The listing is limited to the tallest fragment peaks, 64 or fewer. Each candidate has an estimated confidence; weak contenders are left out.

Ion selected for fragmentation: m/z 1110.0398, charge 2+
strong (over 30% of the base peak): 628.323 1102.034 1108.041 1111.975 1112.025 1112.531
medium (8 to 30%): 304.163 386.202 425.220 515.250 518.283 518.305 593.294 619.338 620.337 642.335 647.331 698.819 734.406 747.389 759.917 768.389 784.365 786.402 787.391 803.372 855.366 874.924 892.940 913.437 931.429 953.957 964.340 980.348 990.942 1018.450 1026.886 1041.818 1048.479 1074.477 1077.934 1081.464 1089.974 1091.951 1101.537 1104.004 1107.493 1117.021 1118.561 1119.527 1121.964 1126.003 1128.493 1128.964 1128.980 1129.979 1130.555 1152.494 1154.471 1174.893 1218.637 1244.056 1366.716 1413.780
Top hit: TVNAELSASEQDNLQTTLER, moderate, 75%; alternatively another sequence or form, very low, 25%
Precursor neutral mass: 2218.065 Da
Peaks accounted for:
304.163  y2
386.202  b4
515.250  b5
619.338  y5
628.323  b6
747.389  y6
768.389  b8-H2O
786.402  b8
787.391  y14-H2O++
1101.537  parent-NH3++
1112.531  b11-H2O

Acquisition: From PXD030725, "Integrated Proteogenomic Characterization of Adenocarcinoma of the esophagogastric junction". Sample: Homo sapiens. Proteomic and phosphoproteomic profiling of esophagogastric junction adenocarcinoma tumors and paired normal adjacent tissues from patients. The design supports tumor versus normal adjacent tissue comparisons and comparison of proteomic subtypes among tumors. Sample conditions: material: esophagogastric junction tissue. Digestion of the proteins employed trypsin. MS/MS acquired on autoflex.